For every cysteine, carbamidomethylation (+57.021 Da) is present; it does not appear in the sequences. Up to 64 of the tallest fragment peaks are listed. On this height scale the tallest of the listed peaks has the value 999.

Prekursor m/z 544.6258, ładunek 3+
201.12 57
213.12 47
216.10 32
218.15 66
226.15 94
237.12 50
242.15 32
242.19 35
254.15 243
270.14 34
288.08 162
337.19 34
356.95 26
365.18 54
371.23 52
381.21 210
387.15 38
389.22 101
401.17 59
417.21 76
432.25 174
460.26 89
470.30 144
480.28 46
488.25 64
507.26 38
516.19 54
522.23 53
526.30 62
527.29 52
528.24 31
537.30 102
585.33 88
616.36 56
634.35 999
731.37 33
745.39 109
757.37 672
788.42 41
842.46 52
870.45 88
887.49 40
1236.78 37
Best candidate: KIEVN[Deamidated]GDLQPGVYAK, very strong
Modifications: deamidation on N5 | Theoretical neutral mass: 1630.8566 Da | Mass error: -0.7 ppm | Cleavages seen: 11 of 14 | From protein: 3-isopropylmalate dehydratase large subunit (leuC, B1XLQ6) | Residues the ladder does not order: K1-I2, G6-D7, A14-K15
Peak assignments: 201.12 (y2-NH3+) | 218.15 (y2+) | 242.19 (b2+) | 254.15 (int PGV) | 288.08 (int N[Deamidated]GD) | 371.23 (b3+) | 381.21 (y3+) | 387.15 (int VN[Deamidated]GD) | 401.17 (int EVN[Deamidated]G) | 417.21 (int PGVY) | 470.30 (b4+) | 480.28 (y4+) | 488.25 (int PGVYA) | 537.30 (y5+) | 585.33 (b5+) | 634.35 (y6+) | 745.39 (y7-NH3+) | 757.37 (b7+) | 842.46 (a8+) | 870.45 (b8+)

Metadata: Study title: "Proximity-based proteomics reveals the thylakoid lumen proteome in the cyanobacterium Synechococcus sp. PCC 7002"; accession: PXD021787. The study's record names Synechococcus sp. and Picosynechococcus sp. PCC 7002. Conditions of this sample: strain: PCC 7002; material: cells; medium: A+ medium, 37 °C, continuous light; treatment: biotin-phenol 2.5 mM 30 min then H2O2 10 mM 1 min (APEX2 labelling); extract: streptavidin enrichment of biotinylated proteins, on-bead trypsin digest. Proteolytic enzyme: trypsin. The peptides were measured on Q Exactive HF-X. Peaks come from MaxQuant's processed lists, in which most multiply charged fragments are given as 1+.